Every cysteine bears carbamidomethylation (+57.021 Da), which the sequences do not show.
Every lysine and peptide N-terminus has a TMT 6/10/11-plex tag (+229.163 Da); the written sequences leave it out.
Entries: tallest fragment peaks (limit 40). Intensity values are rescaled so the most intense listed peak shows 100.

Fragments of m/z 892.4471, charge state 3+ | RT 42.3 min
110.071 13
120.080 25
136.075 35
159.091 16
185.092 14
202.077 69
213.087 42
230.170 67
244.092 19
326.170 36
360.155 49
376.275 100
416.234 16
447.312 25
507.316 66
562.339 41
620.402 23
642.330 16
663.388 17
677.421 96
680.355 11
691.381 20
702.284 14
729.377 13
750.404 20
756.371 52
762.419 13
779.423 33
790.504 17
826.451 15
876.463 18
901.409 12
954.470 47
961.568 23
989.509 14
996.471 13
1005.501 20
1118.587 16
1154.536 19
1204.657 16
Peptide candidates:
- DAPENPTPFDMIIENAEGEK - 99%
Precursor mass error: -0.3 ppm; Share of listed intensity explained: 42%; Backbone bonds with an ion: 11 of 19; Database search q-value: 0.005; Observed mass: 2674.319 Da
Peak assignments: y1 (376.275) | y3 (562.339) | y4 (691.381) | y5 (762.419) | y6 (876.463) | y7 (1005.501) | y8 (1118.587) | b2 (416.234) | b4 (642.330) | b5 (756.371) | b7 (954.470) | internal PFD (360.155) | imm(F) (120.080) | cleaved tag (230.170)

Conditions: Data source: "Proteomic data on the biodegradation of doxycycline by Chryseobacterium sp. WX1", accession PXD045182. The biological material was derived from Chryseobacterium sp. P567. Sample details: strain: WX1; material: cells; time: 24 h; medium: doxycycline degradation medium. The digesting enzyme was trypsin. Fragmentation: HCD; instrument: Orbitrap Exploris 480.